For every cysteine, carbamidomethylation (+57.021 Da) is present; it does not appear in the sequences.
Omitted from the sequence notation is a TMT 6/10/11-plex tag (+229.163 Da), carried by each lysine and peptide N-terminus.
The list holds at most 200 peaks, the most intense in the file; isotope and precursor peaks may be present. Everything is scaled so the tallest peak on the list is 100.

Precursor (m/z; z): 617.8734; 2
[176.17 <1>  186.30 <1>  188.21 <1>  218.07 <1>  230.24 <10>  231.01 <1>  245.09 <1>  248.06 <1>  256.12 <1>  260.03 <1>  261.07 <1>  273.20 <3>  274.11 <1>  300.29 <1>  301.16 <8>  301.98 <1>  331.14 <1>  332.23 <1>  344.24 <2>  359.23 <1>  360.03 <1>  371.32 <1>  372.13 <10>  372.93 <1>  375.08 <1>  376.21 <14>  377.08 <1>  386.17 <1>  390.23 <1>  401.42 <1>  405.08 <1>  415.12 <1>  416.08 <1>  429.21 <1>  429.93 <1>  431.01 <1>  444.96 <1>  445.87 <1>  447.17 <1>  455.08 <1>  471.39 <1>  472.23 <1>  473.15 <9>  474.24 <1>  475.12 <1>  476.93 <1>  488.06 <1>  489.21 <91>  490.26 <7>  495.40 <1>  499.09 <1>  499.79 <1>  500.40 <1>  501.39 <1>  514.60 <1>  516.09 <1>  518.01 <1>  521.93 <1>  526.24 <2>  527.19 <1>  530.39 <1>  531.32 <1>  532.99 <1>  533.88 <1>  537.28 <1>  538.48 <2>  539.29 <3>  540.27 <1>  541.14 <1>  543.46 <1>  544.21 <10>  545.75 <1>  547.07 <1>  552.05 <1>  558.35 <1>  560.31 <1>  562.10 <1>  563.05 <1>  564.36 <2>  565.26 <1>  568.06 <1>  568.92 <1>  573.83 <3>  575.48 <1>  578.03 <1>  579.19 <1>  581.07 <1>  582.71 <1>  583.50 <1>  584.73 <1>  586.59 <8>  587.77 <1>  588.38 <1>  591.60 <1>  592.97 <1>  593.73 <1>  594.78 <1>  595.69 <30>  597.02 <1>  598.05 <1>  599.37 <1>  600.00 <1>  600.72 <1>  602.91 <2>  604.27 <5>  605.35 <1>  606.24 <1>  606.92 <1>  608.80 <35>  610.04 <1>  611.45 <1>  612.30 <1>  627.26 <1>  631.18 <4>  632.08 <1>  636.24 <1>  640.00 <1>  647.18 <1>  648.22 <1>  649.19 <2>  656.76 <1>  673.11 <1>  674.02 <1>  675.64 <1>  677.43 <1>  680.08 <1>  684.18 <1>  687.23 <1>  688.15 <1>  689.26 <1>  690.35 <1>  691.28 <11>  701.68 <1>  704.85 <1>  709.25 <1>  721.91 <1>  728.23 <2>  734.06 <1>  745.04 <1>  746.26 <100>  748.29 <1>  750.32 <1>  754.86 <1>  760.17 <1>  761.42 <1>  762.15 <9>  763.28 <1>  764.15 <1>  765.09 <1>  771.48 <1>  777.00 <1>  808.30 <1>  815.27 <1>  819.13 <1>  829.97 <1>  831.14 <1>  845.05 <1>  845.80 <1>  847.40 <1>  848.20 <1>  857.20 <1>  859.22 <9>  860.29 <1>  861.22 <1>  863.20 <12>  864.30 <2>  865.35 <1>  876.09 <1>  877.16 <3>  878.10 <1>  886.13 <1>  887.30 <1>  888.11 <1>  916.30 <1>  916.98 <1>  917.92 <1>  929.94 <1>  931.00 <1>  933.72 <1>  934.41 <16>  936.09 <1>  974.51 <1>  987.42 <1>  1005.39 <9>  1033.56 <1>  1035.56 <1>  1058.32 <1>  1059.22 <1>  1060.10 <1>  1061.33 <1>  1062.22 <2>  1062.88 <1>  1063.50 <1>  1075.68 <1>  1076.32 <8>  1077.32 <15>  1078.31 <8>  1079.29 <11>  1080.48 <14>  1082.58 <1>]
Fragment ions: 376.21 (y1); 489.21 (y2); 604.27 (y3); 691.28 (y4); 762.15 (y5); 863.20 (y6); 934.41 (y7); 301.16 (b1); 372.13 (b2); 473.15 (b3); 544.21 (b4); 631.18 (b5); 746.26 (b6); 859.22 (b7); 526.24 (b4-H2O); 273.20 (a1); 344.24 (a2); 608.80 (precursor-H2O^2); 377.08 (y1 13C); 474.24 (b3 13C); 490.26 (y2 13C); 527.19 (b4-H2O 13C); 605.35 (y3 13C); 632.08 (b5 13C); 763.28 (y5 13C); 860.29 (b7 13C); 864.30 (y6 13C)
Candidate sequences:
1) AATASDIK [secure]
Matched intensity: 64%; Cleavages seen: 7 of 7; Source protein: APC membrane recruitment protein 2 (Amer2, Q8CCJ4); Protein's organism: Mus musculus; Neutral mass: 1233.732 Da

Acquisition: The biological source of the sample is Mus musculus. Digestion: trypsin. Dissociation method: CID. The fragment scans are low resolution (about ±0.5 m/z).